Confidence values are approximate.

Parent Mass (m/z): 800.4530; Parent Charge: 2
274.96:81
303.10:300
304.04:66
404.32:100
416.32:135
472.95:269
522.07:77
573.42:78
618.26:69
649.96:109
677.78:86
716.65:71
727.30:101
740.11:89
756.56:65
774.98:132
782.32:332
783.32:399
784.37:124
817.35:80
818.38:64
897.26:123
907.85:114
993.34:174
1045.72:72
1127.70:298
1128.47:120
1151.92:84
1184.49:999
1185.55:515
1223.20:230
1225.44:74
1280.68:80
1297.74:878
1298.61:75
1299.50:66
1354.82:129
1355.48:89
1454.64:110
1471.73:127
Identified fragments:
- y11, 1184.49
- y12, 1297.74
- y11 iso1, 1185.55
- y7, 783.32
- b2, 303.10
- y10, 1127.70
- b4, 472.95
- b3, 416.32
- b12, 1354.82
- y7 iso1, 784.37
- b8-NH3 or y8, 897.26
- a2, 274.96
- y12-NH3, 1280.68
- b7, 817.35
- y5, 573.42
- y12 iso1, 1298.61
First choice: [+26.0157]-IYIGDDNPLTLIVK
ID confidence: likely, 80%
Measured neutral mass: 1598.891 Da

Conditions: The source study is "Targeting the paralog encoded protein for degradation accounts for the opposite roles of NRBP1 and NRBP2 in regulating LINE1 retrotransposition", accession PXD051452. The sample was taken from Homo sapiens. Conditions of this sample: strain: MCF-7; material: cells; extract: immunoprecipitate, in-gel trypsin digest. Proteins were subjected to digestion with trypsin. Low-resolution MS/MS; allow 0.5 m/z on fragment masses.